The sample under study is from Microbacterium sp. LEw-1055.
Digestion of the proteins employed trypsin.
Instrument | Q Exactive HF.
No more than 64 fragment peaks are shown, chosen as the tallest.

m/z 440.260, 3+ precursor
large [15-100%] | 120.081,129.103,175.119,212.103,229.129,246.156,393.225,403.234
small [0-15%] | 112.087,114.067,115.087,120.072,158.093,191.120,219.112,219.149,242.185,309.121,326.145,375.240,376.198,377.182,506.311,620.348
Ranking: {"IKVFPNNLFAR": 0.98}
PTMs: none
Formula: C63H99N17O14
Calculated mass: 1317.7557 Da
Explained intensity: 73%
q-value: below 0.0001
Observed mass: 1317.758 Da
Matched peaks:
* 112.087 = R-NH3 immonium
* 120.081 = F immonium
* 158.093 = y1-NH3
* 175.119 = y1
* 191.120 = int. FA-CO
* 212.103 = int. PN
* 219.112 = int. FA
* 229.129 = y2-NH3
* 242.185 = b2
* 246.156 = y2
* 326.145 = int. PNN
* 375.240 = int. KVF
* 376.198 = y3-NH3
* 393.225 = y3
* 506.311 = y4
* 620.348 = y5